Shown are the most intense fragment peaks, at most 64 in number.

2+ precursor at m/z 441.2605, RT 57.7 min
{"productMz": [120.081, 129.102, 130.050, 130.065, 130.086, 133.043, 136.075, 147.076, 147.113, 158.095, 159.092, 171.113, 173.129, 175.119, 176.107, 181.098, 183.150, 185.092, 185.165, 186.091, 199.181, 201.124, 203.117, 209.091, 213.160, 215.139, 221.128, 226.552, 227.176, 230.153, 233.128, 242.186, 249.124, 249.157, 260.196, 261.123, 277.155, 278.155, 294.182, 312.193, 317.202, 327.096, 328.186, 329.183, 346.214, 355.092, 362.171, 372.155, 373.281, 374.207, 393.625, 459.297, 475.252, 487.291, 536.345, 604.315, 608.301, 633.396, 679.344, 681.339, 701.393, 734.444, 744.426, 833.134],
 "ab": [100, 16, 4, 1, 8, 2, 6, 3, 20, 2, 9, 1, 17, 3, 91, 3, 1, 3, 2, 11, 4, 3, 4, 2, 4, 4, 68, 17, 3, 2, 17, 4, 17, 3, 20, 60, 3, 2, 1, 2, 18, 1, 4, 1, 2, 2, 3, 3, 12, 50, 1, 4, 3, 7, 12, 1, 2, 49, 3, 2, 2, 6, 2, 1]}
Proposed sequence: FTPYIIK
Estimated confidence: near certain
Alternatives: none found
PTMs: none; Monoisotopic mass: 880.5058 Da; Mass error: +0.7 ppm; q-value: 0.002; Source protein: Bifunctional UDP-sugar hydrolase/5'-nucleotidase (CBS1_01430, A0ABX5QQ00); Protein's organism: Fervidobacterium changbaicum; Observed mass: 880.506 Da; Peptide ends: one end was not made by the enzyme
Ions assigned: 147.11 y1; 260.20 y2; 373.28 y3; 536.35 y4; 633.40 y5; 317.20 y5^2+; 734.44 y6; 249.12 b2; 129.10 y1-H2O; 130.09 y1-NH3; 242.19 y2-H2O; 604.32 b5-H2O; 221.13 a2; 199.18 int. II-CO; 227.18 int. II; 233.13 int. PY-CO; 261.12 int. PY; 277.16 int. YI; 362.17 int. TPY; 374.21 int. PYI; 475.25 int. TPYI; 487.29 int. PYII; 120.08 imm F; 136.08 imm Y

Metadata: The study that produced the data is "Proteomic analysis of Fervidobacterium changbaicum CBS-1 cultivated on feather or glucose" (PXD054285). The sample under study is from Fervidobacterium changbaicum. Conditions of this sample: strain: CBS-1; genome: CP026721. Digestion protease: trypsin. The mass spectrometer used for acquisition was Orbitrap Exploris 480.